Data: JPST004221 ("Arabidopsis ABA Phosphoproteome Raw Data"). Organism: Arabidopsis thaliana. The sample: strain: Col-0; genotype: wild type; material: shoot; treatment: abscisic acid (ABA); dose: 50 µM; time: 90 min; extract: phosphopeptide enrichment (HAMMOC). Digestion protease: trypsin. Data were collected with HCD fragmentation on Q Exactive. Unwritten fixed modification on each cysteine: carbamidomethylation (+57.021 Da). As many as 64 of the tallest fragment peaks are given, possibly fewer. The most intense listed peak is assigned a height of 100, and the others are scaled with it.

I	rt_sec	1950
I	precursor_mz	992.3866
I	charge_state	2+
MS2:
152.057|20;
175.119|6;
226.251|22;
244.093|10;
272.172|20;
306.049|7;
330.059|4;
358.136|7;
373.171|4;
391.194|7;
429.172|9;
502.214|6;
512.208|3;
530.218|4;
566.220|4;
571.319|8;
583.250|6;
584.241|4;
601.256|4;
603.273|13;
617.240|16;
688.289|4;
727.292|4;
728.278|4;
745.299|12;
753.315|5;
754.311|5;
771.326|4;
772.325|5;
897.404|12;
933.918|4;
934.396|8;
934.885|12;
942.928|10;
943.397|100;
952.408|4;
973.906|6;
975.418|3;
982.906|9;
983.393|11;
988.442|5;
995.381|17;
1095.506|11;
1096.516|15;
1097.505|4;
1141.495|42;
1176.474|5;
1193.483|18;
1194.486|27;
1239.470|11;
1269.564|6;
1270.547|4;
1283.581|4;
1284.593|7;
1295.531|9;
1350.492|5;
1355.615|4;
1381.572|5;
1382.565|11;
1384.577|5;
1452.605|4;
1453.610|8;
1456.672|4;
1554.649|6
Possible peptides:
  DKEEDQPS(+79.97)CEDEAVPR (prob. 0.99)
Modified residues: phosphorylation on S8
Molecular formula: C75H119N22O37PS
Theoretical neutral mass: 1982.7565 Da
Mass error: +1.1 ppm
Matched intensity: 40%
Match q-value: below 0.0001
Peak annotations: [(943.397, "prec-98^2"), (1141.495, "y10-98"), (272.172, "y2"), (617.240, "b5"), (745.299, "b6"), (1239.470, "y10"), (244.093, "internal DQ"), (571.319, "y5"), (175.119, "y1"), (502.214, "b4"), (1384.577, "y12-98"), (1350.492, "y11-17"), (373.171, "b3"), (727.292, "b6-18"), (728.278, "b6-17"), (975.418, "y8")]